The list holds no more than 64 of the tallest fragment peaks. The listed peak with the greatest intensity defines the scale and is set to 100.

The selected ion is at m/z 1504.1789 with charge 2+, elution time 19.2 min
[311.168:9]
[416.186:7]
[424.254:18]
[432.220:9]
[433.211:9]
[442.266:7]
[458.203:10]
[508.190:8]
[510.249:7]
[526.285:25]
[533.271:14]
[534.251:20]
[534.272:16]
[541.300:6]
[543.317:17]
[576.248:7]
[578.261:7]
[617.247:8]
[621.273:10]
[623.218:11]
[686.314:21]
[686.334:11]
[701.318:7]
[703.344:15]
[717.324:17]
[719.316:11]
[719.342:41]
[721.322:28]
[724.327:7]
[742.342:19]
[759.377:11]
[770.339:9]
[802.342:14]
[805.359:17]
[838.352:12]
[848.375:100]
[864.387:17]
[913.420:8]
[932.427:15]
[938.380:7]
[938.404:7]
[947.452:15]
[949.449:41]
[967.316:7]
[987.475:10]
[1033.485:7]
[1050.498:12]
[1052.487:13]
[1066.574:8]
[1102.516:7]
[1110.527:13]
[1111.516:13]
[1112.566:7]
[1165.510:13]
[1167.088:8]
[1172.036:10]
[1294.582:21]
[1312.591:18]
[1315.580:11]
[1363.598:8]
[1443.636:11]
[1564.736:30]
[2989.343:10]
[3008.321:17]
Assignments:
311.168: b3-H2O
424.254: b4-H2O
432.220: y4
442.266: b4
508.190: internal TC(cam)M(ox)V
526.285: b5-NH3
533.271: y5
543.317: b5
578.261: internal YVEW
686.314: b6-NH3
703.344: b6
719.342: y6
848.375: y7
913.420: y15-NH3++
932.427: b8-NH3
947.452: y8
949.449: b8
1033.485: b9-NH3
1050.498: b9
1110.527: y9
1165.510: b10
1294.582: b11-H2O
1312.591: b11
1443.636: b12
1564.736: y13
Ranked matches:
* QVTLTC(cam)M(ox)VTDFMPEDIYVEWTNNGK (99%)
Mods: carbamidomethylation on C6 and oxidation on M7
Molecular formula: C131H199N31O44S3
Theoretical neutral mass: 3006.3449 Da
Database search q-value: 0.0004
Measured neutral mass: 3006.343 Da

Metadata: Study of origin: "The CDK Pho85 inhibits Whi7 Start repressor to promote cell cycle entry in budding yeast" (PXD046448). Species sampled: Saccharomyces cerevisiae. Phosphoproteomics of budding yeast comparing wild-type and pho85 deletion cells expressing GAL1-driven WHI7-HA induced with beta-estradiol. Whi7 was immunoprecipitated and phosphopeptides were enriched to find Pho85-dependent phosphorylation. Conditions of this sample: genotype: wild type. Proteins were digested with trypsin.